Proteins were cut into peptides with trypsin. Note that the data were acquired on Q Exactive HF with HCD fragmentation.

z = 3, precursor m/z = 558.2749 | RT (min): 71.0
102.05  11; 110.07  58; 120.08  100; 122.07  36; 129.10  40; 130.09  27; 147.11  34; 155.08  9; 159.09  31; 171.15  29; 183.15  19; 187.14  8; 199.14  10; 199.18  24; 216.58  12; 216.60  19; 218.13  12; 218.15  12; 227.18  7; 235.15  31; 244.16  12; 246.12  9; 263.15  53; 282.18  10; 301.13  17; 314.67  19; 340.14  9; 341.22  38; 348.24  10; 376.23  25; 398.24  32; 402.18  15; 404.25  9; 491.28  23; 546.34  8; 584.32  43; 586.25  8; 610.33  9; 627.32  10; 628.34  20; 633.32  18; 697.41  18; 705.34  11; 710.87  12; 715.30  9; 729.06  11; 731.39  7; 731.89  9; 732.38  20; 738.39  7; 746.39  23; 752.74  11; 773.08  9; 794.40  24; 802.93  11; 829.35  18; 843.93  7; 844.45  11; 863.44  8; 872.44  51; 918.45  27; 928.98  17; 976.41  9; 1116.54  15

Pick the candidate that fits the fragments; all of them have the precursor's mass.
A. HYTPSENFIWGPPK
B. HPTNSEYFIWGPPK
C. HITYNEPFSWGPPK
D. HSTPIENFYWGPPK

A - HYTPSENFIWGPPK. Totals of matched b and y ions: 10 for A, 8 for B, 5 for C and 5 for D.

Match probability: 99%
Assigned peaks: y1+ = 147.11, y2+ = 244.16, y3+ = 341.22, y4+ = 398.24, y5+ = 584.32, y6+ = 697.41, b2+ = 301.13, b3+ = 402.18, b7+ = 829.35, b8+ = 976.41, y1-H2O+ = 129.10, y1-NH3+ = 130.09, y11-H2O++ = 627.32, immonium E = 102.05, immonium H = 110.07, immonium F = 120.08, immonium W = 159.09